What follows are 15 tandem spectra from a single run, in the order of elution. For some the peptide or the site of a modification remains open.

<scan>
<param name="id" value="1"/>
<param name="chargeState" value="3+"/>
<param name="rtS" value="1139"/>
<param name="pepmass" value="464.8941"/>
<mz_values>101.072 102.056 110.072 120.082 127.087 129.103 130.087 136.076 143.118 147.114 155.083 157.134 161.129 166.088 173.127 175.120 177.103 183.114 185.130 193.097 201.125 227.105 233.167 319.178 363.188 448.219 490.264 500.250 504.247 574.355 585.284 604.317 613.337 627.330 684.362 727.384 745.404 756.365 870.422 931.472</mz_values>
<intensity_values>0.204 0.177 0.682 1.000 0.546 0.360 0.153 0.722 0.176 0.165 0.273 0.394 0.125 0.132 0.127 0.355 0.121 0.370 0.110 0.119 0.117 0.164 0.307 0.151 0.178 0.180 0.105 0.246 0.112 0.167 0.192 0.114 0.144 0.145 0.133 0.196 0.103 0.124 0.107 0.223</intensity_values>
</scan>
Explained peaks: -
Ranked matches: no peptide assigned
Neutral mass: 1391.660 Da

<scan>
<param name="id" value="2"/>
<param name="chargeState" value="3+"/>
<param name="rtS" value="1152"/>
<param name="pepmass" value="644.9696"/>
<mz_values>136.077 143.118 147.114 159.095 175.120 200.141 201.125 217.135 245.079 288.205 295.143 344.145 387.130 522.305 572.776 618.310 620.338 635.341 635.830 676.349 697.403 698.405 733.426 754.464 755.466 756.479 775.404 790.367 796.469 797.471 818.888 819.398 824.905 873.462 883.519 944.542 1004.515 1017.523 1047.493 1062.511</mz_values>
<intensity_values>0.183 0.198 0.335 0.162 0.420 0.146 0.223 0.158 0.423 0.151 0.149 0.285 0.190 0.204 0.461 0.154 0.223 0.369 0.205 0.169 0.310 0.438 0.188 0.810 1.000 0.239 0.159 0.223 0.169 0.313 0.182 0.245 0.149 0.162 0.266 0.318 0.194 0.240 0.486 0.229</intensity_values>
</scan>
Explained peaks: 175.120 [y1]; 620.338 [y5]; 733.426 [y6]; 159.095 [imm W]; 824.905 [y13++]
Ranked matches:
1) M(+15.99)HEDINEEWISDK(+14.02)TR (30%)
2) M(+15.99)HEDINEEWISD(+14.02)KTR (10%)
Neutral mass: 1931.887 Da

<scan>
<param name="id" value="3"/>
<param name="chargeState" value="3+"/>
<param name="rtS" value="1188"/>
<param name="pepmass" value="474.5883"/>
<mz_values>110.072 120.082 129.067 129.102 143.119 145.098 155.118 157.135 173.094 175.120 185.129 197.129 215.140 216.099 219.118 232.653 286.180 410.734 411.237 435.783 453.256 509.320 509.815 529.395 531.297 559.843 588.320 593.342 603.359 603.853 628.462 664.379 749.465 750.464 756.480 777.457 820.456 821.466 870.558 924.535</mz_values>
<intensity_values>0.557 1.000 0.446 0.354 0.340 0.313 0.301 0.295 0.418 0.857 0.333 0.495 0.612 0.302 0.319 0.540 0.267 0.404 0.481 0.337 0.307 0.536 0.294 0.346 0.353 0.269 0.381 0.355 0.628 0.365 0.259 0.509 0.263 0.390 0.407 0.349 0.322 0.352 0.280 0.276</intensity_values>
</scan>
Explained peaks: 120.082 [imm F]; 175.120 [y1]; 110.072 [imm H]; 232.653 [y3++]; 664.379 [y5]; 588.320 [y9++]; 593.342 [y4]; 531.297 [y8++]; 777.457 [y6]; 219.118 [a2]; 924.535 [y7]
Ranked matches:
1) M(+15.99)VNHFIAEFK(+14.02)R (70%)
2) M(+15.99)VNHFIAE(+14.02)FKR (15%)
Neutral mass: 1420.743 Da

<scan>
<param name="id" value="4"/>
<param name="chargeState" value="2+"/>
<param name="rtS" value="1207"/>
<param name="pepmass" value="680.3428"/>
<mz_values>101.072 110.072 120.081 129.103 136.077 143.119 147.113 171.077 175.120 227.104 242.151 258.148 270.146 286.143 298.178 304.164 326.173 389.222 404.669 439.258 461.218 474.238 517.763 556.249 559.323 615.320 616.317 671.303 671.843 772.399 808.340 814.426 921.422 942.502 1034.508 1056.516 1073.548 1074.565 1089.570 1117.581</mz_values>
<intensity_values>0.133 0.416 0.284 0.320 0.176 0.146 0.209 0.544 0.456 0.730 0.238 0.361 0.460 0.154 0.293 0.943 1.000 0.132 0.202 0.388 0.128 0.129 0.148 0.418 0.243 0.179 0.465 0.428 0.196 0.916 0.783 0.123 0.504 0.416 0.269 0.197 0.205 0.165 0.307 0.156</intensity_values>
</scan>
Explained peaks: 326.173 [b3]; 304.164 [y2]; 808.340 [y6]; 227.104 [b2]; 921.422 [y7]; 175.120 [y1]; 556.249 [y4]; 110.072 [imm H]; 439.258 [b4]; 298.178 [a3]; 1034.508 [y8]; 404.669 [y6++]; 1056.516 [b9]; 517.763 [y8++]; 461.218 [y7++]
Ranked matches:
1) (+27.99)-TPVLLHDHDER (85%)
Elemental formula: C58H90N18O20; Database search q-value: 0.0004; Neutral mass: 1358.671 Da

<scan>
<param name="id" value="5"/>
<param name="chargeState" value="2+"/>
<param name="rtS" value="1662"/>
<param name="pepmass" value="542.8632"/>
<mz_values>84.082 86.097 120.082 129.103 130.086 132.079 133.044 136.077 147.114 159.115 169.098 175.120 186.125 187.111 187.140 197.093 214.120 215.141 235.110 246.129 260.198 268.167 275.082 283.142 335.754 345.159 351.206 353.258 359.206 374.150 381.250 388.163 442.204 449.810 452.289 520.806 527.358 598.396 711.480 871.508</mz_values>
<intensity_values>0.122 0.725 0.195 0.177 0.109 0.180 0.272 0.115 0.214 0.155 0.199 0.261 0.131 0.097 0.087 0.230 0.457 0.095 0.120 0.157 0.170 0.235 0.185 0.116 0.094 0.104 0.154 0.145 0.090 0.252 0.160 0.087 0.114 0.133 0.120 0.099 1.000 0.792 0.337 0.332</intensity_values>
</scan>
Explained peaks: -
Ranked matches: not identified
Neutral mass: 1083.712 Da

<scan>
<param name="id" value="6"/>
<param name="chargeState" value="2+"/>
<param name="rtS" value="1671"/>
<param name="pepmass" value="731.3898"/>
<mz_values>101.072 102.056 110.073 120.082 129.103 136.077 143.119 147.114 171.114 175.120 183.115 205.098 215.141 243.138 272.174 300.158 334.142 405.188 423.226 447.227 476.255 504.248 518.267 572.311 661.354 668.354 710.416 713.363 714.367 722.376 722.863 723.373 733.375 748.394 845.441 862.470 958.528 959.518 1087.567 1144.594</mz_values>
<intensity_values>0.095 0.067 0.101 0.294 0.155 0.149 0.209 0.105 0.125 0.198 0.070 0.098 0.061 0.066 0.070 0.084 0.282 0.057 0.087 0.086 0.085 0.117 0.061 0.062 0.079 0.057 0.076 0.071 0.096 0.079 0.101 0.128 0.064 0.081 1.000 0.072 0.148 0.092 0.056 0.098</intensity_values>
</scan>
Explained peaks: 845.441 [y9]; 120.082 [imm F]; 334.142 [internal FGE]; 143.119 [a2]; 129.103 [y1-H2O]; 958.528 [y10]; 171.114 [b2]; 504.248 [b5]; 147.114 [y1]; 1144.594 [y12]; 205.098 [internal FG]; 423.226 [y9++]; 447.227 [internal FGEL]; 476.255 [a5]; 300.158 [internal GEL]; 748.394 [y8]; 722.376 [precursor-H2O++]; 661.354 [y7]; 102.056 [imm E]; 243.138 [internal EL]; 215.141 [internal EL-CO]; 1087.567 [y11]
Ranked matches:
1) AVFGELPSGGGTVE(+14.02)K (80%)
Neutral mass: 1460.765 Da

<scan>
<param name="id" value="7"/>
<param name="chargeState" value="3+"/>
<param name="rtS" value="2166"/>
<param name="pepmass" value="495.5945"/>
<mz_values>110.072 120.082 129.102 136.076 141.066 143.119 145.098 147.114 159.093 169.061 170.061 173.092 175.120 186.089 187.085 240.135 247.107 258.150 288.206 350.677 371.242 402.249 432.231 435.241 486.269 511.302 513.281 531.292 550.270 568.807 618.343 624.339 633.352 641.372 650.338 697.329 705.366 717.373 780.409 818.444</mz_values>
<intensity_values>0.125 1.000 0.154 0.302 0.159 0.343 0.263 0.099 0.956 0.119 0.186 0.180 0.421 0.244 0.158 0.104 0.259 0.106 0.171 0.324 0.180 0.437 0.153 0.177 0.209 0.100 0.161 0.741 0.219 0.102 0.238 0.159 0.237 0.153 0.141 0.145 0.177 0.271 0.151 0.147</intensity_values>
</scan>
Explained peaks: 120.082 [imm F]; 175.120 [y1]; 186.089 [b2]; 618.343 [y10-CH4SO++]; 550.270 [y4]; 486.269 [y4-CH4SO]; 371.242 [y3-CH4SO]; 435.241 [y3]; 624.339 [b6-NH3]; 641.372 [b6]; 780.409 [y6-CH4SO]; 697.329 [y5]; 650.338 [y10++]; 169.061 [b2-NH3]
Ranked matches:
1) ANVDK(+14.02)VFFDLM(+15.99)R (65%)
2) ANVD(+14.02)KVFFDLM(+15.99)R (20%)
Neutral mass: 1483.762 Da

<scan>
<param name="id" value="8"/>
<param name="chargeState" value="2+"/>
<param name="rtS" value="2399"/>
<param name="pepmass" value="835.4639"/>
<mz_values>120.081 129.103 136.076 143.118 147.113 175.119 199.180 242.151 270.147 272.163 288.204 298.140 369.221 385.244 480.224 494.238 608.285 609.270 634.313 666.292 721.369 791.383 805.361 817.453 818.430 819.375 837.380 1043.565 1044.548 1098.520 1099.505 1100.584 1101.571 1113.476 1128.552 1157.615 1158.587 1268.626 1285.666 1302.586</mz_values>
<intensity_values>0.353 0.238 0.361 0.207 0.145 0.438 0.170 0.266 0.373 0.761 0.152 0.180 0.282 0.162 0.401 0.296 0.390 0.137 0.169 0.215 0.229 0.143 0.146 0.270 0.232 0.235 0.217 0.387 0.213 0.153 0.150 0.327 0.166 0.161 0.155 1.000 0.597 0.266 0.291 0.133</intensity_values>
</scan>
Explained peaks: 1157.615 [y11]; 272.163 [b3]; 1043.565 [y9]; 1100.584 [y10]; 1285.666 [y12]; 1268.626 [y12-NH3]; 129.103 [y1-H2O]; 385.244 [b4]; 147.113 [y1]
Ranked matches:
1) TGILQGGPESEVE(+14.02)LVK (15%)
2) TGILQGGPESE(+14.02)VELVK (15%)
Neutral mass: 1668.913 Da

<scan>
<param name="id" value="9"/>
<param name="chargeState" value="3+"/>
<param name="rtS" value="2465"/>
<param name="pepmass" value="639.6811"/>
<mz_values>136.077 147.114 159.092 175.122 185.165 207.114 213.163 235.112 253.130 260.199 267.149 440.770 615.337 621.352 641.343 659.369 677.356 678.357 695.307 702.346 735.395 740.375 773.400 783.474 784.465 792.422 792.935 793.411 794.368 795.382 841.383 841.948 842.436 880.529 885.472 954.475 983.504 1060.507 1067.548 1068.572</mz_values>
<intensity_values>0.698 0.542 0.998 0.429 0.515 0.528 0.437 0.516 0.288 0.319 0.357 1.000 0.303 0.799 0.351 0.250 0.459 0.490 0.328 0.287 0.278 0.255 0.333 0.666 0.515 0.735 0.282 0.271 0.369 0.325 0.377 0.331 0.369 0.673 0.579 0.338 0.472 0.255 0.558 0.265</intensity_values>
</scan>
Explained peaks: 621.352 [y10++]; 792.422 [y13++]; 885.472 [y15++]; 147.114 [y1]; 207.114 [a2]; 235.112 [b2]; 841.948 [y14++]; 260.199 [y2]; 615.337 [y5]; 735.395 [y12++]; 1068.572 [b9]
Ranked matches:
1) FSVNLDVK(+28.03)HFSPEELK (80%)
Neutral mass: 1916.021 Da

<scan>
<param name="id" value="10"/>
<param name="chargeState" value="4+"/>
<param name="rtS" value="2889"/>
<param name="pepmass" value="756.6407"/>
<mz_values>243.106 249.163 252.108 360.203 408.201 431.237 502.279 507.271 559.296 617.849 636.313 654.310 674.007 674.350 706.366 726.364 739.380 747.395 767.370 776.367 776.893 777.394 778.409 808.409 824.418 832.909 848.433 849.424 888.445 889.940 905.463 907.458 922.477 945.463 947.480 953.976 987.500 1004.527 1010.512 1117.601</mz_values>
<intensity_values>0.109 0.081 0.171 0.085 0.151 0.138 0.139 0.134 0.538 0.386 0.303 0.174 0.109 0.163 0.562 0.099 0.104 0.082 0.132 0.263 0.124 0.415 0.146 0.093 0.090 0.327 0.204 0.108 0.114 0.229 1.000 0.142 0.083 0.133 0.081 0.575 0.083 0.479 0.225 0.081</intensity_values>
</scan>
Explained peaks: 905.463 [y10]; 953.976 [b17++]; 706.366 [y7]; 559.296 [y6]; 1004.527 [y11]; 777.394 [y8]; 832.909 [b15++]; 636.313 [b17+++]; 776.367 [b14++]; 889.940 [b16++]; 1010.512 [b18++]; 848.433 [y9]; 654.310 [b6]; 252.108 [b2]; 408.201 [b4]; 778.409 [y16-H2O++]; 502.279 [y5]; 431.237 [y4]; 507.271 [b5]; 767.370 [b14-H2O++]; 888.445 [y10-NH3]; 674.007 [b18+++]; 360.203 [y3]; 987.500 [y11-NH3]; 1117.601 [y12]
Ranked matches:
1) NHGVVM(+15.99)PDANK(+28.03)ENTLNQLVGAAFGAAGQR (75%)
Neutral mass: 3022.534 Da

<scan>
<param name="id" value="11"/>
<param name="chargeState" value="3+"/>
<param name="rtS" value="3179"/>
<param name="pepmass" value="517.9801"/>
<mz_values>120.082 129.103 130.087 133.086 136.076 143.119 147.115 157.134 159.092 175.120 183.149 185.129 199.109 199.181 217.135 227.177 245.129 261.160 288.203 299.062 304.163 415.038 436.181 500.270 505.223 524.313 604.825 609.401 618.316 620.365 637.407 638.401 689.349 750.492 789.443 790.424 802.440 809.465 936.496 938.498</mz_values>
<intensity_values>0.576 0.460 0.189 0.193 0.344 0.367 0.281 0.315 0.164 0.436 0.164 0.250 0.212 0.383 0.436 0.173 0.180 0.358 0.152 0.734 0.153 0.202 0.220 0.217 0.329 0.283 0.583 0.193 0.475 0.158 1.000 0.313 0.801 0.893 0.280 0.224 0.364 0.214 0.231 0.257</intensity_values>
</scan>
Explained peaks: 637.407 [b6]; 750.492 [b7]; 689.349 [y6]; 120.082 [b2-H2O++]; 618.316 [y5]; 129.103 [y1-H2O]; 802.440 [y7]; 261.160 [y2]; 505.223 [y4]; 524.313 [b5]; 147.115 [y1]; 130.087 [y1-NH3]; 620.365 [b6-NH3]
Ranked matches:
1) K(+14.02)NPLGLIIALDENK (90%)
Elemental formula: C70H122N18O21; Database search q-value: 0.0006; Neutral mass: 1550.918 Da

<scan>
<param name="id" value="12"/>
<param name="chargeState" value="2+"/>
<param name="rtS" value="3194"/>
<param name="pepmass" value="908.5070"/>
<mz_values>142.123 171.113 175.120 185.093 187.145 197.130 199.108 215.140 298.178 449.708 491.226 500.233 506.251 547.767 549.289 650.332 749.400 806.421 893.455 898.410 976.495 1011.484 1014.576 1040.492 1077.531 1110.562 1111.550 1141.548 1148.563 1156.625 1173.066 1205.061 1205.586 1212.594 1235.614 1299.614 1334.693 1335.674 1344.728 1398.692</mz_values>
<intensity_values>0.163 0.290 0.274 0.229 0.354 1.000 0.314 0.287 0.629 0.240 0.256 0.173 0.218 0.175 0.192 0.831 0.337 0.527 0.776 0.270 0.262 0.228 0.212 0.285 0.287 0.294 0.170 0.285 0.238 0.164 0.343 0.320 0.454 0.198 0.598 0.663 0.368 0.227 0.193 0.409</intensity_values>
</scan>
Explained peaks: 197.130 [b2-H2O]; 1299.614 [b13-NH3]; 1398.692 [b14-NH3]; 187.145 [a2]; 215.140 [b2]; 1014.576 [y9]; 1344.728 [y12]
Ranked matches:
1) LTGSLSGWSSPKDVILK(+27.99) (30%)
Neutral mass: 1814.999 Da

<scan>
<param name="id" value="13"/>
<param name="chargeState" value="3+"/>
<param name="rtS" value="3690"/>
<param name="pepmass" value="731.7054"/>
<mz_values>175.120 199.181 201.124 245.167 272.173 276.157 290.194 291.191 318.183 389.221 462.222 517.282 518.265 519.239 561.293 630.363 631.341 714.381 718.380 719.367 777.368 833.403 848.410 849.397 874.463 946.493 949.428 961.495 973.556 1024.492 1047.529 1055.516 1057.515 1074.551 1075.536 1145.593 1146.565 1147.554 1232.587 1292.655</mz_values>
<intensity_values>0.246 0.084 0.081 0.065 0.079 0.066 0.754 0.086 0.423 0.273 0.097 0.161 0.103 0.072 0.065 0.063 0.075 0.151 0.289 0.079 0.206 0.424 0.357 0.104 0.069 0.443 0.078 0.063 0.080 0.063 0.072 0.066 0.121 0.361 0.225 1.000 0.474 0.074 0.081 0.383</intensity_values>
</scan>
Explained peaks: 1146.565 [y11]; 833.403 [y16++]; 848.410 [y8]; 1075.536 [y10]; 777.368 [y7]; 714.381 [b7]; 1057.515 [y10-H2O]; 462.222 [y4]; 1232.587 [b12]; 1047.529 [b10]; 276.157 [y2]; 561.293 [y5]; 961.495 [y9]
Ranked matches:
1) LGIPM(+15.99)SVLM(+31.99)GANIASEVADEK (70%)
2) LGIP(+15.99)MSVLM(+31.99)GANIASEVADEK (20%)
Neutral mass: 2192.094 Da

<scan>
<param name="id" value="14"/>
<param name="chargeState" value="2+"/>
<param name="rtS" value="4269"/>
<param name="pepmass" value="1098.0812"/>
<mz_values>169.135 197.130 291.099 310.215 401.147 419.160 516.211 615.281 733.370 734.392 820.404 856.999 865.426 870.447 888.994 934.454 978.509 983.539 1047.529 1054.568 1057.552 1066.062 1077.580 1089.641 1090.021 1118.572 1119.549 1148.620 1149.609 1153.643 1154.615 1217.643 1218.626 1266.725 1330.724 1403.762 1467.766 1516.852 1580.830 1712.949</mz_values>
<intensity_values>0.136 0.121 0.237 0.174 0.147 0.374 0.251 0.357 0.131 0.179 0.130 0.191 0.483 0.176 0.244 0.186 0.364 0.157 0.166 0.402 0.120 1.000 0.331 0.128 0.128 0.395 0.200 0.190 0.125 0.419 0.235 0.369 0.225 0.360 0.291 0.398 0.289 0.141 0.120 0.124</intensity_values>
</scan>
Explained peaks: 865.426 [b7]; 1153.643 [y12-CH4SO]; 1054.568 [y11-CH4SO]; 1118.572 [y11]; 419.160 [b3]; 1217.643 [y12]; 978.509 [b8]; 1266.725 [y13-CH4SO]; 615.281 [b5]; 1077.580 [b9]; 1330.724 [y13]; 1467.766 [y14]; 516.211 [b4]; 888.994 [y17++]; 291.099 [b2]; 856.999 [y17-CH4SO++]; 1148.620 [b10]; 934.454 [y9]; 734.392 [y14++]; 870.447 [y9-CH4SO]; 310.215 [internal PVL]; 1047.529 [y10]; 401.147 [b3-H2O]; 169.135 [internal PV-CO]; 733.370 [y7]; 820.404 [y8]; 197.130 [internal PV]
Ranked matches:
1) (+27.99)-DFQPVLHLVALNSPLSGGM(+15.99)R (70%)
2) (+27.99)-DFQPVLHLVALNSP(+15.99)LSGGMR (10%)
Neutral mass: 2194.148 Da

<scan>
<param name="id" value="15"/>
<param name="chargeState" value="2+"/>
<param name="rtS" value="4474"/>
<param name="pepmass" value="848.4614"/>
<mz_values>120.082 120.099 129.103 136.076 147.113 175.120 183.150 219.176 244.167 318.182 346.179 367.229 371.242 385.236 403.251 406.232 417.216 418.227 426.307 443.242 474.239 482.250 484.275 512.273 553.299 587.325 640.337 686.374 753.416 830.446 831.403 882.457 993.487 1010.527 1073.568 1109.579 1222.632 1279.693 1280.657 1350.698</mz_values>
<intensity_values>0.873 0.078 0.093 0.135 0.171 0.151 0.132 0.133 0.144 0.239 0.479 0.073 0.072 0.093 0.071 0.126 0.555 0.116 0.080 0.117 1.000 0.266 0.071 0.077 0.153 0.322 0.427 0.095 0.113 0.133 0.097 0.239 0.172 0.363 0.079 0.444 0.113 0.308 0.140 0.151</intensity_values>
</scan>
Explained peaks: 474.239 [b5]; 120.082 [imm F]; 417.216 [b4]; 346.179 [b3]; 1109.579 [y10]; 640.337 [y6]; 1010.527 [y9]; 587.325 [b6]; 1279.693 [y12]; 318.182 [a3]; 882.457 [y8]; 993.487 [y9-NH3]; 147.113 [y1]; 553.299 [y5]; 406.232 [y4]; 753.416 [y7]; 686.374 [b7]; 129.103 [y1-H2O]
Ranked matches:
1) (+27.99)-LGFAGLVQEISFGTTK (90%)
Elemental formula: C78H122N18O24; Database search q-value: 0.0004; Neutral mass: 1694.908 Da

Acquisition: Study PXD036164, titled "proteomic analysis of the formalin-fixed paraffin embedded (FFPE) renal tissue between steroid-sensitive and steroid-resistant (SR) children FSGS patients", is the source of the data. Taxon: Homo sapiens. The sample: material: kidney biopsy, formalin-fixed paraffin-embedded; clinical group: focal segmental glomerulosclerosis (children). The peptides come from proteins digested with trypsin. Precursors were fragmented using HCD; instrument: Q Exactive HF.